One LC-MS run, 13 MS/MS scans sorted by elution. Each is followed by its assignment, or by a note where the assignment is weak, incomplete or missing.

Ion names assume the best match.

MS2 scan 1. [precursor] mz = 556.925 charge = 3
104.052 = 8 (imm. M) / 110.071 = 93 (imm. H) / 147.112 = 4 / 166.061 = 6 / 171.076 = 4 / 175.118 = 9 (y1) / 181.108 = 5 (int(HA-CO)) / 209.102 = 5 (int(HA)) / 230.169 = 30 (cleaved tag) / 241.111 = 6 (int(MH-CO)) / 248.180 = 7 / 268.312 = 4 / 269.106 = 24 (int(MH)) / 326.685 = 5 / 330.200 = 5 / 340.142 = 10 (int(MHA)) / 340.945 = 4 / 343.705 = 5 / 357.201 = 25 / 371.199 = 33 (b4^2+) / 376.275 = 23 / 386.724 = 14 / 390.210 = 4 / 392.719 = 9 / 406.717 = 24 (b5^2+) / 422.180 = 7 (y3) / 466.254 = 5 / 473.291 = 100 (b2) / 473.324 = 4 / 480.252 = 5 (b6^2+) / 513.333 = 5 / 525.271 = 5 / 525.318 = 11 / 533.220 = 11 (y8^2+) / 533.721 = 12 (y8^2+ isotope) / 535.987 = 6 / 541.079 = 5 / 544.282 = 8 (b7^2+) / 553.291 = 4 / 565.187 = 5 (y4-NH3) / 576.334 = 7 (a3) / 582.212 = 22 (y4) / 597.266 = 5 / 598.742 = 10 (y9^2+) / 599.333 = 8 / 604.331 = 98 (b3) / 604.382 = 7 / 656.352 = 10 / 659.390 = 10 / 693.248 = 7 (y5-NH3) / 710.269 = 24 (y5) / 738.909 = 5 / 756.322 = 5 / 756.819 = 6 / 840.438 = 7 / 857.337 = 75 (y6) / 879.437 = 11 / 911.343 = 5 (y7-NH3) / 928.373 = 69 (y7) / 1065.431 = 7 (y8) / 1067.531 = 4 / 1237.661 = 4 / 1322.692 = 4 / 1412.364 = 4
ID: K(tmt)DMHAFQC(cam)SC(cam)R
Estimated probability: 0.95
Protein match: Phenazine biosynthesis like protein domain containing (PBLD, A0ABI7ZBV2) | Residues: 248-258 | Observed mass: 1667.753 Da | Stretches of unproven order: K1-D2, S9-C10

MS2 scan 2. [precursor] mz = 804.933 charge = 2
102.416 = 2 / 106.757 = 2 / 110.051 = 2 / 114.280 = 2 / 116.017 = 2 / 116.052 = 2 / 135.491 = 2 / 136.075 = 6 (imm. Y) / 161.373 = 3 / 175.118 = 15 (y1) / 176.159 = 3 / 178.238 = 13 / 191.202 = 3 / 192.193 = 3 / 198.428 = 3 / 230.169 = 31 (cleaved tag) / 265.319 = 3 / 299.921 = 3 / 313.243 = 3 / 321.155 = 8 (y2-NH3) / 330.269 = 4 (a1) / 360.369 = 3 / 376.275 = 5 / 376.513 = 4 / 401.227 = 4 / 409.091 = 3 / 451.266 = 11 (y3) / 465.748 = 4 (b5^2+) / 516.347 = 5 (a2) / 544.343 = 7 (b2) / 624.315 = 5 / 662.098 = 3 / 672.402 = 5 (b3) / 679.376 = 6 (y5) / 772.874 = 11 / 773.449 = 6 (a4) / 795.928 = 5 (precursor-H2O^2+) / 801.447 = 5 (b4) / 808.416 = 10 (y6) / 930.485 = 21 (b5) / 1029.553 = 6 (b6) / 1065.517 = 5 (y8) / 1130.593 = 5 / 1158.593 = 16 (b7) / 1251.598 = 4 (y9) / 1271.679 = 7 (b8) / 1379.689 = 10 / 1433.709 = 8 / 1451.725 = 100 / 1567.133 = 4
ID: K(tmt)WQEEVELYR
Estimated probability: 0.80
Next best: (tmt)-KWQEEVELYR (confidence 0.20)
These differ only in where the modification sits.
Protein match: Apolipoprotein A-I (APOA1, A0ABI7YH13) | Residues: 180-189 | Observed mass: 1607.851 Da

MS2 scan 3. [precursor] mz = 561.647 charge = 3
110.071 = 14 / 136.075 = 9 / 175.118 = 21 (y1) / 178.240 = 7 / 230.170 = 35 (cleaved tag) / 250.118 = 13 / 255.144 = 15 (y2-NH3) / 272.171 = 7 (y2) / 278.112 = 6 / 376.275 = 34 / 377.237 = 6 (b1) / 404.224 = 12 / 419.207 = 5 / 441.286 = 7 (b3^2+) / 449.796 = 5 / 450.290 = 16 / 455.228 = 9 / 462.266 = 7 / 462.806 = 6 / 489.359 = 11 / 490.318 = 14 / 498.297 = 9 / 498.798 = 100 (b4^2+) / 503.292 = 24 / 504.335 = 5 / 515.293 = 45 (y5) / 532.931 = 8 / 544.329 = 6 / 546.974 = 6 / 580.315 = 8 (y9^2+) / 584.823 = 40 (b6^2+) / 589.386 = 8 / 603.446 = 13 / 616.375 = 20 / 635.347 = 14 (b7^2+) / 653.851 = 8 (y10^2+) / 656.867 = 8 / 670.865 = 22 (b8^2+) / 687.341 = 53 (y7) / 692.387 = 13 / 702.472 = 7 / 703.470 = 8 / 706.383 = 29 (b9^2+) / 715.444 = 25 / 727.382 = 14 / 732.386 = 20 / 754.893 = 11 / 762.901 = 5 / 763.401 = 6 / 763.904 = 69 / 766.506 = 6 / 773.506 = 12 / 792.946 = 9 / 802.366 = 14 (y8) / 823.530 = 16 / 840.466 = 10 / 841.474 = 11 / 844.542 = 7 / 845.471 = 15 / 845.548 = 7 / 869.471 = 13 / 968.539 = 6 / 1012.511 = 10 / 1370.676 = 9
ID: (tmt)-FFK(tmt)N(deam)GDTAAPR
Estimated probability: 0.99
Protein match: Protein disulfide-isomerase (P4HB, A0ABI7YP54) | Residues: 106-116 | Observed mass: 1681.919 Da | Stretches of unproven order: G5-D6

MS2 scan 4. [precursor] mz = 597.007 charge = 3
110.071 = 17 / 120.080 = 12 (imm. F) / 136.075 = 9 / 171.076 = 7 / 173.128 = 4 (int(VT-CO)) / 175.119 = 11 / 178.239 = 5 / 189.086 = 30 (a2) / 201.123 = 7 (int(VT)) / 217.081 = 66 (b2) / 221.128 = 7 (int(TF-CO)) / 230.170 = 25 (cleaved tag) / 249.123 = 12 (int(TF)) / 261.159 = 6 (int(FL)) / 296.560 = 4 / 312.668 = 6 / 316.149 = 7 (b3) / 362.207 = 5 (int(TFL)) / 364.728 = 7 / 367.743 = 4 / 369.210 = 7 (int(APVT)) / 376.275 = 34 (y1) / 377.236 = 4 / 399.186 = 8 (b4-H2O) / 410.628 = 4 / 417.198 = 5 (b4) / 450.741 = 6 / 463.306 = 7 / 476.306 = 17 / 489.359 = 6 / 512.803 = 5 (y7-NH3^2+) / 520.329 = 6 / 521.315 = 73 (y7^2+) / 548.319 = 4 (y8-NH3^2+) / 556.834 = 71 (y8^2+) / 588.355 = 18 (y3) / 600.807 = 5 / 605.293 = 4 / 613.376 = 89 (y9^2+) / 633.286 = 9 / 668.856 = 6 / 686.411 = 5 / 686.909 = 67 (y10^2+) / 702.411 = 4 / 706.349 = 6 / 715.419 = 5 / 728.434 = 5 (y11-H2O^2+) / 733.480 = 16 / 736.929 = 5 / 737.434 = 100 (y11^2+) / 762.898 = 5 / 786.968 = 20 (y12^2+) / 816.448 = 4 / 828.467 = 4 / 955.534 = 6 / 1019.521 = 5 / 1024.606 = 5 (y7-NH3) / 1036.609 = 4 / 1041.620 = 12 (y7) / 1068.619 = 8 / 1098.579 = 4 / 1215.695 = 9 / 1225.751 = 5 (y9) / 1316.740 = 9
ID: SEVTFLAPVTRPDK(tmt)
Estimated probability: 0.99
Protein match: Fumarylacetoacetase-like C-terminal domain-containing protein (FAHD2A, A0ABI7Y0I2) | Residues: 98-111 | Observed mass: 1787.999 Da | Stretches of unproven order: S1-E2, P8-R11, P12-D13

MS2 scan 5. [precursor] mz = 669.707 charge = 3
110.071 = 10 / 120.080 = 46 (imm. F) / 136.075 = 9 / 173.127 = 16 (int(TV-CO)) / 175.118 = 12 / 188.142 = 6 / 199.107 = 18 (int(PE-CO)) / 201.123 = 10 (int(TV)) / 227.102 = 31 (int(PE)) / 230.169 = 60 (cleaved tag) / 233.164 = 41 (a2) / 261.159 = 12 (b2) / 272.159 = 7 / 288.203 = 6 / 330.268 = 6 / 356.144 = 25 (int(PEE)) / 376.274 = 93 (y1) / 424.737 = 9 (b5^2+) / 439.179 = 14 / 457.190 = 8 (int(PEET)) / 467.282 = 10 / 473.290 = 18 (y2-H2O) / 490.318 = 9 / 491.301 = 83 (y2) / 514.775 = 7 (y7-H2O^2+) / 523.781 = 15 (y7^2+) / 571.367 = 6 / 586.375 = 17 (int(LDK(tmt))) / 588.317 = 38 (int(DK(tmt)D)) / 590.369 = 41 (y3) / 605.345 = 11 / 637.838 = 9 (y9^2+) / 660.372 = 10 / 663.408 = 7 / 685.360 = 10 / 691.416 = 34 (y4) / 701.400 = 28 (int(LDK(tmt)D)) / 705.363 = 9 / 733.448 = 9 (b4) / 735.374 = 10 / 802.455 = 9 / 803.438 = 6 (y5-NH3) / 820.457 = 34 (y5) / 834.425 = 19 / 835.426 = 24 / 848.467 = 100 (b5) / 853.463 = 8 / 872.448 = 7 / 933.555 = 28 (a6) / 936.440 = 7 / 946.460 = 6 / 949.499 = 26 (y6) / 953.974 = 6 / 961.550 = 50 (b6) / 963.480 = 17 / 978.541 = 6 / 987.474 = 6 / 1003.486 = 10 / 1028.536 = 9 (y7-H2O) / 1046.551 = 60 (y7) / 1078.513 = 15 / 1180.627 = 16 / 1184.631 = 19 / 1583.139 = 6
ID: FLDK(tmt)DLPEETVDK(tmt)
Estimated probability: 0.99
Protein match: Sulfotransferase (LOC101086557, A0ABI7X3L8) | Residues: 210-222 | Observed mass: 2006.099 Da | Stretches of unproven order: F1-L2, D3-K4

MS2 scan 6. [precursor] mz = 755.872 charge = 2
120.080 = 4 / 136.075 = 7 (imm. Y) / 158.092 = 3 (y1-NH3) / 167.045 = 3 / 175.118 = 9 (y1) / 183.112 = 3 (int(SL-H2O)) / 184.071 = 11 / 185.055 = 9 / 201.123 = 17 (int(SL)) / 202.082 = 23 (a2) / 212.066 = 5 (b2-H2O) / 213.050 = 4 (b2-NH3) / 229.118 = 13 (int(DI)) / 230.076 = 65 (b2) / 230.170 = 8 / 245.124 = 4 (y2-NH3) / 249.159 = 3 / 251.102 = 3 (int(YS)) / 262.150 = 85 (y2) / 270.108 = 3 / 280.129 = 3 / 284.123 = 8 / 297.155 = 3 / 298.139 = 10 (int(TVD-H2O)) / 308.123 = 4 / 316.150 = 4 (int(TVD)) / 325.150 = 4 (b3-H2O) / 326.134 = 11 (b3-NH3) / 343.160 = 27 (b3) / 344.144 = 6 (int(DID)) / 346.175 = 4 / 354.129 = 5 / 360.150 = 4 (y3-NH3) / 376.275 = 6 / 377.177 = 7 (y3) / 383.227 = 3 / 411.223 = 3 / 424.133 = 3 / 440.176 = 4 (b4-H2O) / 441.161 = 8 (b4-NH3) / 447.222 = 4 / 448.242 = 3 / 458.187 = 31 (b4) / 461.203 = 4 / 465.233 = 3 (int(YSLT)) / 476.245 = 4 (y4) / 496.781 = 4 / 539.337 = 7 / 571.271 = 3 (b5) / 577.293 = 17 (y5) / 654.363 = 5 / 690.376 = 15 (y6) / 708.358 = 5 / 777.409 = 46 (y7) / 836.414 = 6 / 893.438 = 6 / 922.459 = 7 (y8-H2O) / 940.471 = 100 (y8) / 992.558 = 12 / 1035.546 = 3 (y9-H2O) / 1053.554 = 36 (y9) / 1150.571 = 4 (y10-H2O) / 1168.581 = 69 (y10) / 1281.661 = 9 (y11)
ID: NDIDIYSLTVDSR
Estimated probability: 0.99
Protein match: Inter-alpha-trypsin inhibitor heavy chain 4 (ITIH4, A0ABI7XZM6) | Residues: 86-98 | Observed mass: 1509.729 Da | Stretches of unproven order: N1-D2

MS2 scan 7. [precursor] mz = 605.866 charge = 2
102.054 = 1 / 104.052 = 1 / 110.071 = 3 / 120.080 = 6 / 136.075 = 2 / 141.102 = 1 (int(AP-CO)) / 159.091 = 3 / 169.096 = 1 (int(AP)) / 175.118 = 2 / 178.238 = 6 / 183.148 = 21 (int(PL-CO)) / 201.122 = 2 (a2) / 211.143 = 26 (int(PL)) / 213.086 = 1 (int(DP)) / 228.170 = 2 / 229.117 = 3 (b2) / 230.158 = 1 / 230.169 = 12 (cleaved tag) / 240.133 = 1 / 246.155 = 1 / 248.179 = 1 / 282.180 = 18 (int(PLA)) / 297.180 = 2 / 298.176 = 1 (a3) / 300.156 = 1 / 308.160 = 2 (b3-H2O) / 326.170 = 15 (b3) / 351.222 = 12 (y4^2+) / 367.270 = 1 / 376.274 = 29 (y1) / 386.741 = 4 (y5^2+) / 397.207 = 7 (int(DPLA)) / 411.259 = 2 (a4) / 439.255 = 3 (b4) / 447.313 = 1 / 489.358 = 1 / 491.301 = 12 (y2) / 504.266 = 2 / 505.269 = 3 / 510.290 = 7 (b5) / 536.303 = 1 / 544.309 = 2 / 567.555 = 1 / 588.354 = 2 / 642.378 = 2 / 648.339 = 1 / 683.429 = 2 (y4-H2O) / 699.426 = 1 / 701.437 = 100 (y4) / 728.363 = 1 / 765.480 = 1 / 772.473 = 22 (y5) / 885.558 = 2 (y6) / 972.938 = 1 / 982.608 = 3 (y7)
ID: IDPLAPLDK(tmt)
Estimated probability: 0.99
Protein match: S-(hydroxymethyl)glutathione dehydrogenase (ADH5, A0ABI7ZZ88) | Residues: 160-168 | Observed mass: 1209.717 Da | Stretches of unproven order: I1-D2, P6-L7

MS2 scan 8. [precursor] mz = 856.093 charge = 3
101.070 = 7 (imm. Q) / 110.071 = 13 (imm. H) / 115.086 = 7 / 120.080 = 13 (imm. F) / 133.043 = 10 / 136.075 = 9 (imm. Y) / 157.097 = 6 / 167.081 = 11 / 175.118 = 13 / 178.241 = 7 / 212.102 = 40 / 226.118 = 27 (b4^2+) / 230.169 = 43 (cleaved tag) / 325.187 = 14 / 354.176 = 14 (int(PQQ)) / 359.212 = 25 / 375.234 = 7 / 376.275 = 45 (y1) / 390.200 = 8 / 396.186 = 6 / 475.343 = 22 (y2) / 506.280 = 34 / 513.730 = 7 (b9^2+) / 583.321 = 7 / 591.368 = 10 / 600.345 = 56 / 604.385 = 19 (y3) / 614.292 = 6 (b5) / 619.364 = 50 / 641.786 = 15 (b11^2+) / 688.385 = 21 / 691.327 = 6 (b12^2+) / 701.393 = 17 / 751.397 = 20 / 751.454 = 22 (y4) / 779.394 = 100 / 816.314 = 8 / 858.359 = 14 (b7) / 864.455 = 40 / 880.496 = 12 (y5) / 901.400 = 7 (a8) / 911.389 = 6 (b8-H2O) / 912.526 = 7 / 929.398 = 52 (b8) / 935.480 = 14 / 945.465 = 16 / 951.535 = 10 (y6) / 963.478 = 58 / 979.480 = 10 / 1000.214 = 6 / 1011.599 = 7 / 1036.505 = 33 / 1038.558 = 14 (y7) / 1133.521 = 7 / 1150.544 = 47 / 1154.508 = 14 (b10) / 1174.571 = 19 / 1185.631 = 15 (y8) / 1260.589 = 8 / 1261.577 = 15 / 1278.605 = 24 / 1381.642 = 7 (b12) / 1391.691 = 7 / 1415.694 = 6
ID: IEAHYEDAPQQVFSAEFEVK(tmt)
Estimated probability: 0.99
Protein match: Complement C3 (C3, A0ABI8ASK7) | Residues: 206-225 | Observed mass: 2565.257 Da | Stretches of unproven order: I1-H4, E6-D7

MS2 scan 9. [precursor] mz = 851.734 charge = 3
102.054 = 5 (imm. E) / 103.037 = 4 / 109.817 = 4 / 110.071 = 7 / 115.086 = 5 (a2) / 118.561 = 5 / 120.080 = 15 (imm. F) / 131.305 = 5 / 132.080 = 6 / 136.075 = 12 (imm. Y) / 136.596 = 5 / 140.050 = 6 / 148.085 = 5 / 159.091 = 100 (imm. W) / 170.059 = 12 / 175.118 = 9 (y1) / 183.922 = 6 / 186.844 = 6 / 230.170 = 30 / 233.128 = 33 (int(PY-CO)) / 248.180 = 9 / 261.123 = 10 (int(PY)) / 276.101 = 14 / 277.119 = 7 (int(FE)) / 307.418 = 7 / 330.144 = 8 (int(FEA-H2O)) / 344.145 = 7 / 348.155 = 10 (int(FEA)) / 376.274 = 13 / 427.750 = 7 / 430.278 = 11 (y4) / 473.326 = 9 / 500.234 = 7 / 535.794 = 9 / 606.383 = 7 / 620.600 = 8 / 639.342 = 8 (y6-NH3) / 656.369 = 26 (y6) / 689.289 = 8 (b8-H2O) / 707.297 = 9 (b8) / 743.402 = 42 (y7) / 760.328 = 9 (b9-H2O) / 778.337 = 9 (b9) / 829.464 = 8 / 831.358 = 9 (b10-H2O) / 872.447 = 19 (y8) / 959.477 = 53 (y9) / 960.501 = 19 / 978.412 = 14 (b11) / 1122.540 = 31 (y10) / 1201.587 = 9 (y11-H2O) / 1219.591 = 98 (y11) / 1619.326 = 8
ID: AAGSSGFEAAEVAWPYSESPEALAR
Estimated probability: 0.90
Protein match: Hydroxypyruvate isomerase (putative) (HYI, A0ABI8AF89) | Residues: 26-50 | Observed mass: 2552.180 Da | Stretches of unproven order: A1-E8, A10-E11, V12-W14, P20-E21, A22-A24

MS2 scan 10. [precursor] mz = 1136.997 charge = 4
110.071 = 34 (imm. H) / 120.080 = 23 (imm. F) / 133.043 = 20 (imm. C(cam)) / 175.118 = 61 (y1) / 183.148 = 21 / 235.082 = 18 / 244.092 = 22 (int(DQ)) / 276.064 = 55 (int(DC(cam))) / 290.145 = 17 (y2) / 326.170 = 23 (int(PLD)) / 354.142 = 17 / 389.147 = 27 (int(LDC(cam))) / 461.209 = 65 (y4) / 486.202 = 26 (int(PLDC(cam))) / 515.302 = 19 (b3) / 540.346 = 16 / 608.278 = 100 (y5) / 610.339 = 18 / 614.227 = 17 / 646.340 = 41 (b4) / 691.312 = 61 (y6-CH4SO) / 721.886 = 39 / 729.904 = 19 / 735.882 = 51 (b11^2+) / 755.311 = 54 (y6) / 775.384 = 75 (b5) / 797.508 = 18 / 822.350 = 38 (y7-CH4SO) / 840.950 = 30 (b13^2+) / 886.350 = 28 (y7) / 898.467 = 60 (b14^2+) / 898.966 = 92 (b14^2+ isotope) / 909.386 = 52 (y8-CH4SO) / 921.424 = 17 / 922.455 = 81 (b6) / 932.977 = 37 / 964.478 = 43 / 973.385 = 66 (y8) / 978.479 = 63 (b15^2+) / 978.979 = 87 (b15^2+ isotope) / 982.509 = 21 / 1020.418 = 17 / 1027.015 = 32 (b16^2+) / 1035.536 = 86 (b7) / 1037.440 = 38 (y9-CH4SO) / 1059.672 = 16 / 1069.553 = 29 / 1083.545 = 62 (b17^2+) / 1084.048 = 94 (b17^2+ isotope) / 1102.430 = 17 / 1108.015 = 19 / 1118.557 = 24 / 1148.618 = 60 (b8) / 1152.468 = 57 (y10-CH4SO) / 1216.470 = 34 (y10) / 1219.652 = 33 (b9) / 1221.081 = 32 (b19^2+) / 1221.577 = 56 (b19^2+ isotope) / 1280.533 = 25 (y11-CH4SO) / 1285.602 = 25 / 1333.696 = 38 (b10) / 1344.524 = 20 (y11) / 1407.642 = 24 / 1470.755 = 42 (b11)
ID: (tmt)-EGVMEFLLANHPLDC(cam)PIC(cam)DQGGEC(cam)DLQDQSMM(ox)FGNDR via the M+1 peak
Estimated probability: 0.90
Next best: (tmt)-EGVMEFLLANHPLDC(cam)PIC(cam)DQGGEC(cam)DLQDQSM(ox)MFGNDR via the M+1 peak (confidence 0.10)
These differ only in where the modification sits.
Protein match: NADH-ubiquinone oxidoreductase 75 kDa subunit, mitochondrial (NDUFS1, A0ABI7ZB33) | Residues: 78-114 | Observed mass: 4543.959 Da (M+1 peak) | Stretches of unproven order: E1-V3, P12-L13, C18-D19, Q20-L26, D28-Q29, G34-N35

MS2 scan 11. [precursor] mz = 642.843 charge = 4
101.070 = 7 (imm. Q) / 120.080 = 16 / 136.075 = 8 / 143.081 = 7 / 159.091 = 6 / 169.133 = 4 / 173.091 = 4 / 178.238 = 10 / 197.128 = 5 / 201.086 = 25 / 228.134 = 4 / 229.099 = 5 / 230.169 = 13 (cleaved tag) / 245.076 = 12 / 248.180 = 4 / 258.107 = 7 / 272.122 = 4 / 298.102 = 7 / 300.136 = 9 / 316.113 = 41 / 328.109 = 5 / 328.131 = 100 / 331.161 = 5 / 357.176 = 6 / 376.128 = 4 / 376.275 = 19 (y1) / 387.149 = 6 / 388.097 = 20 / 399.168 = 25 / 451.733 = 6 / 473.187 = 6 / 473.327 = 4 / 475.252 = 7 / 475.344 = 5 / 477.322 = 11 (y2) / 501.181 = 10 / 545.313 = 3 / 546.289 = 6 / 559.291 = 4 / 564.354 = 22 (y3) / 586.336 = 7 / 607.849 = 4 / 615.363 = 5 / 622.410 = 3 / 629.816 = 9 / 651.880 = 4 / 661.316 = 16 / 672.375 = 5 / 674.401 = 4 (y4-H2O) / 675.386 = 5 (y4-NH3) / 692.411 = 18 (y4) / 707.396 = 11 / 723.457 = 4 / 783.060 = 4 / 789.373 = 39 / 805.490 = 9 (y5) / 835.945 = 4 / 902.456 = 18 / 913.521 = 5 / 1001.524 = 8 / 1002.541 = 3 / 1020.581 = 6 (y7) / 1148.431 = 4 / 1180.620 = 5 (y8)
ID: (tmt)-NM(ox)ADQIVQEIC(cam)SQIQSTK(tmt) via the M+1 peak
Estimated probability: 0.75
Next best: (tmt)-N(deam)M(ox)ADQIVQEIC(cam)SQIQSTK(tmt) (confidence 0.05); something unlisted (confidence 0.20)
Either deamidation, or the instrument picked a heavier isotope.
Observed mass: 2567.343 Da (M+1 peak)

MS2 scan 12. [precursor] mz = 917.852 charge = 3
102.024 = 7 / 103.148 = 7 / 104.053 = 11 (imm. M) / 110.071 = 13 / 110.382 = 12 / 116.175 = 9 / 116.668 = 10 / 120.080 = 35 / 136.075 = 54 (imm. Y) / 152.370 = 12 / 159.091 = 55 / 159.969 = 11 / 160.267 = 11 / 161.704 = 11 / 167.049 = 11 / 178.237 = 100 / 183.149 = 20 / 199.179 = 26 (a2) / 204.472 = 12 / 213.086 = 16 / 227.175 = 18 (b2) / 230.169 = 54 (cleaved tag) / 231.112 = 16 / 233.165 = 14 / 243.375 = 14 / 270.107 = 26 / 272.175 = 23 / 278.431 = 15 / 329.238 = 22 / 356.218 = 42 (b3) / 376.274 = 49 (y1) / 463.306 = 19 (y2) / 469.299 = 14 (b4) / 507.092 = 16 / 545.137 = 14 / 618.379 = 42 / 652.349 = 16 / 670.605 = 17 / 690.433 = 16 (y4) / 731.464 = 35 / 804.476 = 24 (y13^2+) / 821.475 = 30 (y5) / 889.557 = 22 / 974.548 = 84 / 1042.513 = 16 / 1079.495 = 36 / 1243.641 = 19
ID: LLEIIPSQYSSLTTIATVMNLSK(tmt)
Estimated probability: 0.90
Protein match: Peroxisomal bifunctional enzyme (EHHADH, A0ABI8A615) | Residues: 525-547 | Observed mass: 2750.534 Da | Stretches of unproven order: I5-S10, S11-V18, N20-L21

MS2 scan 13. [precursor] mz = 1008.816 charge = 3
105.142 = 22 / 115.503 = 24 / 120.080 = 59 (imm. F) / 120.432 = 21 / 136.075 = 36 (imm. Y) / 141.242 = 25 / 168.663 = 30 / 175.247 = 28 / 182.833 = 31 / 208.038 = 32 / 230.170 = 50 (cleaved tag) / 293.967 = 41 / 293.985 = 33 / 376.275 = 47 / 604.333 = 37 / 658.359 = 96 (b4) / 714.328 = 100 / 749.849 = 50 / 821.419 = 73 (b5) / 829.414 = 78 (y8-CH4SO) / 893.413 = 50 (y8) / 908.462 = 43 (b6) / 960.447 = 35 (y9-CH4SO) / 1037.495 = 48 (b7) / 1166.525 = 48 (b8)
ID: (tmt)-DVVDYSEENFAIVFAAMGVNM(ox)ETAR via the M+1 peak
Estimated probability: 0.85
Next best: something unlisted (confidence 0.15)
Protein match: V-type proton ATPase subunit B, brain isoform (PGM1, A0ABI7ZMF7) | Residues: 376-400 | Observed mass: 3023.426 Da (M+1 peak) | Stretches of unproven order: D1-D4, N9-M17, G18-R25

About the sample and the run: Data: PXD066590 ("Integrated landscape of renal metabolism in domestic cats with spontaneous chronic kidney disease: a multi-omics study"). Organism: Felis catus. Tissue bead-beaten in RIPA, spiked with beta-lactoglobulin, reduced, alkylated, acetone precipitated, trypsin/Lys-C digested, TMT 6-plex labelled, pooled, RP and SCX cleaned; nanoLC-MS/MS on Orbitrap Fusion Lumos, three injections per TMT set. Experimental condition: material: kidney cortex. The proteins had been digested by trypsin. The measurements were made on Orbitrap Fusion Lumos.